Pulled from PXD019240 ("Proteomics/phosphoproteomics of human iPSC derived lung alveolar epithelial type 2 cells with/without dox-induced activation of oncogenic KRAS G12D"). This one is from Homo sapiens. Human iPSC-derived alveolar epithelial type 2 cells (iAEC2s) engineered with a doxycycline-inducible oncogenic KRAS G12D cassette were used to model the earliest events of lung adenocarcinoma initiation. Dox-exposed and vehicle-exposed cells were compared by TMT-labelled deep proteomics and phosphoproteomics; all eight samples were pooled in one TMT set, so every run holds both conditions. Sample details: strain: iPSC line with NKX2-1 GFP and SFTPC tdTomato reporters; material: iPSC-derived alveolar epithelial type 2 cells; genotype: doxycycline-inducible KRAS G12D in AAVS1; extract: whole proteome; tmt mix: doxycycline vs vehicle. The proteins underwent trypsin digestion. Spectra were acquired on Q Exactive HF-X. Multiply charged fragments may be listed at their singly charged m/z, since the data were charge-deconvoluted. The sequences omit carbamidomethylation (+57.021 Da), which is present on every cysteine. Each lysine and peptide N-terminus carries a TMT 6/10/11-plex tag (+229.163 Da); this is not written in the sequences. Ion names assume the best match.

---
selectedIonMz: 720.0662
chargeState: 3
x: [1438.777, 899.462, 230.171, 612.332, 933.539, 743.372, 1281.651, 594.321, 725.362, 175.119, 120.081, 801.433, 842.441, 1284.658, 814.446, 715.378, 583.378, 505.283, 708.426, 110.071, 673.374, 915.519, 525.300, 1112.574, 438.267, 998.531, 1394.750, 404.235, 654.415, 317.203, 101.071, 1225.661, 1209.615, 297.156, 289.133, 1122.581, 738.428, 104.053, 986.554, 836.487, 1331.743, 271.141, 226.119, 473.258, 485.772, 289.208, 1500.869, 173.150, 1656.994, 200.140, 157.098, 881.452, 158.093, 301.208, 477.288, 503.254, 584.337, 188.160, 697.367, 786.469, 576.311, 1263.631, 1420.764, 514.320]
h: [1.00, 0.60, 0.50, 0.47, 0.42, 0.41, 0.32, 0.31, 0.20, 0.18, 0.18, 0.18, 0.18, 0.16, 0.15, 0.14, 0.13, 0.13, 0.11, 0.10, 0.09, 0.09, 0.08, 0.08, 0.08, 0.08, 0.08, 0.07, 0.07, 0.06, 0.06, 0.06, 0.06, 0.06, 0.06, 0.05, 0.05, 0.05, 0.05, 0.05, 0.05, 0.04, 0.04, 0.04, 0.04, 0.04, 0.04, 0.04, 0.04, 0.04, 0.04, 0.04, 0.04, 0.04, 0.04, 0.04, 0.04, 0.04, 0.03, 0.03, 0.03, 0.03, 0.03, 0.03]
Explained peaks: 708.426 y5 | 836.487 y6 | 933.539 y7 | 301.208 b1 | 438.267 b2 | 525.300 b3 | 612.332 b4 | 743.372 b5 | 842.441 b6 | 899.462 b7 | 998.531 b8 | 1112.574 b9 | 1225.661 b10 | 594.321 b4-H2O | 725.362 b5-H2O | 881.452 b7-H2O | 584.337 a4 | 715.378 a5 | 814.446 a6 | 157.098 int. VG | 226.119 int. PQ | 271.141 int. GVN | 583.378 int. PQK | 654.415 int. PQKA | 101.071 Imm-Q | 104.053 Imm-M | 110.071 Imm-H | 120.081 Imm-F | 230.171 intact tag
Peptide candidates:
1. AHSSMVGVNLPQKAGGF (confidence 99%)
PTMs: only the fixed ones | Formula: C90[13C]8H158N24[15N]2O26S | Theoretical neutral mass: 2157.1770 Da | Explained intensity: 59% | Bond coverage: 12 of 16 | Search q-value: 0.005 | Protein match: Phosphoglycerate kinase 1 (PGK1, P00558) | Organism: Homo sapiens | Observed mass: 2157.177 Da | Residues whose order the peaks leave open: K13-F17